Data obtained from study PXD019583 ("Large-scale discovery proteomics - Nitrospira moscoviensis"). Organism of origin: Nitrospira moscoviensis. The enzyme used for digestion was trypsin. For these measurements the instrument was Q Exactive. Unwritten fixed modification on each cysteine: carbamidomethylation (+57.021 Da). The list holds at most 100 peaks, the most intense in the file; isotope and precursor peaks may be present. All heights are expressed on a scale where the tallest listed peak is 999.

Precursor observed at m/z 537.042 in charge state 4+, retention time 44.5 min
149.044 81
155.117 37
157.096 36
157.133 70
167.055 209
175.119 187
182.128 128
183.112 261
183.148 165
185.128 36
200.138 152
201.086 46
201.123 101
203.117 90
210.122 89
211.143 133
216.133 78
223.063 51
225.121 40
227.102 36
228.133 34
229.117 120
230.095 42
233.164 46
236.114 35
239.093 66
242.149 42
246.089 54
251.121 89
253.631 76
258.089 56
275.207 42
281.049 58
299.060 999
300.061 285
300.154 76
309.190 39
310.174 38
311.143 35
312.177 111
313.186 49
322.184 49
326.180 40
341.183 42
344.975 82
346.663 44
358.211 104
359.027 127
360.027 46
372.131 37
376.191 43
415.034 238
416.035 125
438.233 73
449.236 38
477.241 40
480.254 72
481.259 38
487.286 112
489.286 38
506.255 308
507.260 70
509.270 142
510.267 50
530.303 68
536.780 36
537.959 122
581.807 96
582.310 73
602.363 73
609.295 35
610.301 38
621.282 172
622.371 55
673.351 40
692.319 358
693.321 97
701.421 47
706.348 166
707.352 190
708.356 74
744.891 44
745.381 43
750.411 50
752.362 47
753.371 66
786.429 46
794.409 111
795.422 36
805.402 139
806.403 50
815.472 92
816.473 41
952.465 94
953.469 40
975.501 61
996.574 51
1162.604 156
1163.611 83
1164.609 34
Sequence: QVVEALQSKPLFIADGHHR (very strong)
Modifications: none | Calculated mass: 2144.1491 Da | Intensity explained: 34% | Source protein: DUF1015 domain-containing protein (NITMOv2_3738, A0A0K2GH05) | Protein positions: 205-223 | Observed mass: 2144.139 Da | Order not shown by the fragments: Q1-V2, V3-K9, P10-L11
Assignments:
y1: 175.119
y2: 312.177
y3: 449.236
y3^2: 225.121
y4: 506.255
y4^2: 253.631
y5: 621.282
y5^2: 311.143
y6: 692.319
y6^2: 346.663
y7: 805.402
y8: 952.465
y10: 1162.604
y10^2: 581.807
b2: 228.133
y13-17^2: 744.891
b2-18: 210.122
b3-18: 309.190
b3-17: 310.174
b4-18: 438.233
b5-18: 509.270
b7-18: 750.411
a2: 200.138
int(VEA): 300.154
int(ALQ): 313.186
int(PLF): 358.211
y4+i: 507.260
y10^2+i: 582.310
y6+i: 693.321
y7+i: 806.403
y8+i: 953.469
y10+i: 1163.611
y10+2i: 1164.609
Further peaks fit a co-eluting peptide: ALHTTNNFPEFTGR [z=3] - b2 185.128, b3 322.184, y4 480.254, y5 609.295, y6 706.348, b7 752.362